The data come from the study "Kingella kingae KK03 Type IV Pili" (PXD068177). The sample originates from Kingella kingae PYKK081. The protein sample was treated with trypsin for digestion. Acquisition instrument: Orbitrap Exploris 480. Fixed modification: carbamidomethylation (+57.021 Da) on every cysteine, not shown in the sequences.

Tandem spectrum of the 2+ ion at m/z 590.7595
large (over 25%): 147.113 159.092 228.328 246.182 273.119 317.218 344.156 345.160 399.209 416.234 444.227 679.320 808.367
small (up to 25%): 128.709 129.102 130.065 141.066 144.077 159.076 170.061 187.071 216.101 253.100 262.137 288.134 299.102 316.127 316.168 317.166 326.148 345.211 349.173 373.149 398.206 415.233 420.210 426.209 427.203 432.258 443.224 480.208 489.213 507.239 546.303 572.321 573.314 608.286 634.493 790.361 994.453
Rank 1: GEWEATSASDK
Match probability: 0.99
Chemical formula: C49H73N13O21
Mass error: +0.0 ppm
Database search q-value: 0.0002
Order taken from the database: G1-E2
Marked peaks: 345.160 (a3) | 159.092 (imm W) | 679.320 (y7) | 808.367 (y8) | 147.113 (y1) | 159.076 (a2) | 129.102 (y1-H2O) | 994.453 (y9) | 608.286 (y6) | 349.173 (y3) | 507.239 (y5) | 790.361 (y8-H2O) | 420.210 (y4) | 187.071 (b2) | 316.127 (internal EW) | 262.137 (y2) | 288.134 (internal EW-CO) | 489.213 (y9-NH3 2+) | 373.149 (b3)